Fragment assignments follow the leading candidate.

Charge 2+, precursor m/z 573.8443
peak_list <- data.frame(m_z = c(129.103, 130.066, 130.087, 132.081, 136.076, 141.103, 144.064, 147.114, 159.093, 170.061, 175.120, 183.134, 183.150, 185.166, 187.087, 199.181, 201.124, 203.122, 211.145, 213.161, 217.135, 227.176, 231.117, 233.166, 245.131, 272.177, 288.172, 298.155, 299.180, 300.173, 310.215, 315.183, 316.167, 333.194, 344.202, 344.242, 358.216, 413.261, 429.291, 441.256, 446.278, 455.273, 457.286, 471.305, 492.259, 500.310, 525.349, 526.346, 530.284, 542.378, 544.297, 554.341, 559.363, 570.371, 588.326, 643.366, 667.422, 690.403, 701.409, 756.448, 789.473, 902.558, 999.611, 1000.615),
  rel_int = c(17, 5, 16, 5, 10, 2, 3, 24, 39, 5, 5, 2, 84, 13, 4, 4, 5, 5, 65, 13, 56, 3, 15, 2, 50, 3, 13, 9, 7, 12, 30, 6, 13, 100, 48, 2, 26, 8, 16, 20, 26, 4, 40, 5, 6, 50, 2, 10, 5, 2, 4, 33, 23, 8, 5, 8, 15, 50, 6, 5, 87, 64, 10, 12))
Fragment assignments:
* 147.114 = y1 +K
* 333.194 = y2 +W
* 446.278 = y3 +I
* 559.363 = y4 +L
* 690.403 = y5 +M
* 789.473 = y6 +V
* 902.558 = y7 +L
* 999.611 = y8 +P
* 500.310 = y8(2+)
* 245.131 = b2 +FP
* 358.216 = b3 +L
* 457.286 = b4 +V
* 588.326 = b5 +M
* 701.409 = b6 +L
* 129.103 = y1-18
* 130.087 = y1-17
* 315.183 = y2-18
* 316.167 = y2-17
* 217.135 = a2
* 429.291 = a4
* 183.150 = internal PL-28
* 185.166 = internal LV-28
* 199.181 = internal LI-28
* 203.122 = internal VM-28
* 211.145 = internal PL
* 213.161 = internal LV
* 227.176 = internal LI
* 231.117 = internal VM
* 272.177 = internal IW-28
* 300.173 = internal IW
* 310.215 = internal PLV
* 344.202 = internal LVM
* 441.256 = internal PLVM
* 544.297 = internal MLIW
* 554.341 = internal PLVML
* 667.422 = internal PLVMLI
* 159.093 = immonium W
* 1000.615 = y8 iso1
What it could be: {"FPLVMLIWK": "99%"}
Elemental formula: C59H91N11O10S
Calculated mass: 1145.6671 Da
Explained intensity: 88%
Bonds covered: 8 of 8
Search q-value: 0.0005
Protein match: Aldehyde dehydrogenase 1A1 (ALDH1A1, P00352)
Location: 171-179
Organism: Homo sapiens
Residues whose order the peaks leave open: none

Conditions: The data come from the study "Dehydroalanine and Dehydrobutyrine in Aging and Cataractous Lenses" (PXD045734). Source species: Homo sapiens. Sample conditions: material: lens fiber cells; extract: urea-insoluble fraction. Proteolysis: trypsin. Acquisition details: instrument Q Exactive, fragmentation HCD.